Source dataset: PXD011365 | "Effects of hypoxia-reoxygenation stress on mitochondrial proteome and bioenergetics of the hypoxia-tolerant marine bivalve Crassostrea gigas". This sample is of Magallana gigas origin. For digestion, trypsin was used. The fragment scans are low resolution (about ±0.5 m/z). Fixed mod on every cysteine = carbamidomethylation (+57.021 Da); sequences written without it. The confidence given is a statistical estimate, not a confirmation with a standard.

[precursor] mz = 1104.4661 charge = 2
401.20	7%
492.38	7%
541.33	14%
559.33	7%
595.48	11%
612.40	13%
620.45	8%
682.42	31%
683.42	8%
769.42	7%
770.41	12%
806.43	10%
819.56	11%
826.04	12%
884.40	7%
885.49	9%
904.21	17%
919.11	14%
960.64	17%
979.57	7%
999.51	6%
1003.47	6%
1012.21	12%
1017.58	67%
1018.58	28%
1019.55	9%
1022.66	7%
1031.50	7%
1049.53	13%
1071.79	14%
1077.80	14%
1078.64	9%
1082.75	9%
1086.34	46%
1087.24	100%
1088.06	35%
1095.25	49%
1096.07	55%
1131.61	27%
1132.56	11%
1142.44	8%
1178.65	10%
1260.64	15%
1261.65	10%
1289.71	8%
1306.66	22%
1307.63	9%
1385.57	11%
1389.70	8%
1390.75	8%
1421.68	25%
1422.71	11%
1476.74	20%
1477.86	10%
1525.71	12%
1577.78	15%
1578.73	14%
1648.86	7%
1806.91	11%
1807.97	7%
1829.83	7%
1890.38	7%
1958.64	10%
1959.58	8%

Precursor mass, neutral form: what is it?
The value is 2206.918 Da, the product of (m/z − 1.00728) and 2.

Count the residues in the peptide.
Its length is 17 residues.

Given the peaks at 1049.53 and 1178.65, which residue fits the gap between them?
Peak-to-peak difference 129.12; matches glutamate (E), residue mass 129.04.

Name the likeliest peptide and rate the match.
QGWWNDDQENEWKEESK [secure]

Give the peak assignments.
492.38 y(4), 541.33 b(4)-NH3, 620.45 y(5), 769.42 b(6)-H2O, 770.41 b(6)-NH3, 806.43 y(6), 826.04 y(13)²⁺, 884.40 b(7)-H2O, 885.49 b(7)-NH3, 919.11 y(14)²⁺, 1012.21 y(15)²⁺, 1049.53 y(8), 1095.25 precursor-H2O²⁺, 1142.44 b(9)-NH3, 1178.65 y(9), 1289.71 y(10)-NH3, 1306.66 y(10), 1307.63 y(10)+i, 1385.57 b(11)-NH3, 1421.68 y(11), 1422.71 y(11)+i

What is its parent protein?
2-oxoisovalerate dehydrogenase subunit alpha (A0A8W8HNG8), residues 357 to 373 (shared; other genes: 2).

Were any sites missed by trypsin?
After K13; 1 in total.